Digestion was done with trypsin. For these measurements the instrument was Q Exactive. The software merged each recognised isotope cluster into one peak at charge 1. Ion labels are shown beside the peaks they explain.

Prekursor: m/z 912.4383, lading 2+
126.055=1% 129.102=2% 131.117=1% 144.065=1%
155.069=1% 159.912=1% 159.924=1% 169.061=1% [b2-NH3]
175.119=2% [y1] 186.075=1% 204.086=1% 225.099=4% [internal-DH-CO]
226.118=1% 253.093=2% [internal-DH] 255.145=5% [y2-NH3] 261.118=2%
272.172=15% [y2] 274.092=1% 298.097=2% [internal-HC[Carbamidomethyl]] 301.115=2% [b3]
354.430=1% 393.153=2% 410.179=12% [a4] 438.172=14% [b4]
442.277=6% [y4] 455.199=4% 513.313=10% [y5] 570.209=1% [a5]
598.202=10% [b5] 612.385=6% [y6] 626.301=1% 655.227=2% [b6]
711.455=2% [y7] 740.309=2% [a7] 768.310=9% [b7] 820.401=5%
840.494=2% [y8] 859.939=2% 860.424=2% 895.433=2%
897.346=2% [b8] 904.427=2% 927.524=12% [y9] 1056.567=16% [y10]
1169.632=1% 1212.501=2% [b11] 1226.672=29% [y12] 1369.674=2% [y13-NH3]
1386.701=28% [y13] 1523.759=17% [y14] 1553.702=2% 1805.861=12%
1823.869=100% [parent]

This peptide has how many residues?
17 residues.

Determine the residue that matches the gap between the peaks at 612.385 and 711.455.
For a gap of 99.070, the match is valine (V), with residue mass 99.068.

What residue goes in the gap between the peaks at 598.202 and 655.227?
Peak-to-peak difference 57.025; matches glycine (G), residue mass 57.021.

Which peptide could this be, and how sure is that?
GQDHC[Carbamidomethyl]GIESEVVAGIPR (secure)

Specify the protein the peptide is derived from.
Cathepsin B (CTSB, P07858), residues 315 to 331.

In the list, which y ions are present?
y1, y2, y4, y5, y6, y7, y8, y9, y10, y12, y13 and y14.

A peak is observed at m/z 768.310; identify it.
m/z 768.310 is identified as b7, representing the first 7 residues (GQDHCGI), charge 1+.